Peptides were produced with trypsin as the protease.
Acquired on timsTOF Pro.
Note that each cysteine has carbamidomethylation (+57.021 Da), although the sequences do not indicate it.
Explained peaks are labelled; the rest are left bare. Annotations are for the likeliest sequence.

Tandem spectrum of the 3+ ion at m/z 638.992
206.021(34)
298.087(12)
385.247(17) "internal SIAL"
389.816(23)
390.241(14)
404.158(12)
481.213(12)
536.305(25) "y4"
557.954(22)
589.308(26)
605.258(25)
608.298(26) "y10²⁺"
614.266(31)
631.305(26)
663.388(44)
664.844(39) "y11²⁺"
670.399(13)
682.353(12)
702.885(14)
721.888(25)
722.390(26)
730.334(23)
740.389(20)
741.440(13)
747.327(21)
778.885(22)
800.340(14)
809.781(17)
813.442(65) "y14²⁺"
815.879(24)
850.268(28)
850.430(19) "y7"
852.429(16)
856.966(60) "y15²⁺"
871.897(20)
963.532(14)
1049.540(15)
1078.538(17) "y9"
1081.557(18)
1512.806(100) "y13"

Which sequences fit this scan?
DSSIALLHDIDAQFEIK
How sure: high

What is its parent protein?
Vitellogenin domain-containing protein (LOC110529382, A0A8C7PBK7, Oncorhynchus mykiss), residues 2106 to 2122 (other genes whose proteins hold it: 3).

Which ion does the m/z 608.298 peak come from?
At m/z 608.298: y10²⁺, corresponding to the last 10 residues (HDIDAQFEIK), charge 2+.

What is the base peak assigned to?
The ion observed at m/z 1512.806 is y13. It represents the last 13 residues (ALLHDIDAQFEIK), charge 1+.

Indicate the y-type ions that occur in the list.
y4, y7, y9, y10, y11, y13, y14 and y15.